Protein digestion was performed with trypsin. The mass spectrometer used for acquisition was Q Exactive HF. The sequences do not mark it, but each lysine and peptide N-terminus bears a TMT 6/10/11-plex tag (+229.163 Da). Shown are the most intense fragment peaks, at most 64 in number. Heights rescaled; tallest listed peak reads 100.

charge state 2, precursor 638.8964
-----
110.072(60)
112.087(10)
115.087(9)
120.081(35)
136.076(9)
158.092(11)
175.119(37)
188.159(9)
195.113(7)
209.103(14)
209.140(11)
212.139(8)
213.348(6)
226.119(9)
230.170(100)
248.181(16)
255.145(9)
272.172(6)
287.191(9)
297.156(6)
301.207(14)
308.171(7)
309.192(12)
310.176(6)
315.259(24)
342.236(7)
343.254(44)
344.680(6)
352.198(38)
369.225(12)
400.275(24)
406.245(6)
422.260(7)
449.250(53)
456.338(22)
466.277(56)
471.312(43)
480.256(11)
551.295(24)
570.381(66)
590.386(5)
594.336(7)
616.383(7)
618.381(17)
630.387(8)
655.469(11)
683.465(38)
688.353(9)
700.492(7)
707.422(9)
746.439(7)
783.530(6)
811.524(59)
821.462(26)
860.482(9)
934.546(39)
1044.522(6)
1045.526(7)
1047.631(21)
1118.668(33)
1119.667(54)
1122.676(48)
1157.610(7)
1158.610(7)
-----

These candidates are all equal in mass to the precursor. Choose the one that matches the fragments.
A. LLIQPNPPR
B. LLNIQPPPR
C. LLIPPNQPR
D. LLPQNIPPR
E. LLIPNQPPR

LLNIQPPPR, labeled B. The matched b and y ions number 7 for A, 13 for B, 6 for C, 7 for D and 7 for E.

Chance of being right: 99%
Identified fragments:
y1: 175.119
y2: 272.172
y3: 369.225
y4: 466.277
y5: 594.336
y6: 707.422
y7: 821.462
y8: 934.546
b1: 343.254
b2: 456.338
b3: 570.381
b4: 683.465
b5: 811.524
y1-17: 158.092
y2-17: 255.145
y3-17: 352.198
y4-17: 449.250
a1: 315.259
a4: 655.469
a5: 783.530
p-17^2: 630.387
internal-PP: 195.113
internal-QP: 226.119
imm. R-17: 112.087
tag ion: 230.170
Another precursor seems to contribute: AVAFQNPQAHVIENLHAAAYR, charge 4, m/z 638.09; its peaks: b2 400.275, b3 471.312, y4 480.256, y5 551.295, b4 618.381, y6 688.353, b5 746.439, b6 860.482, y9 1044.522, y10 1157.610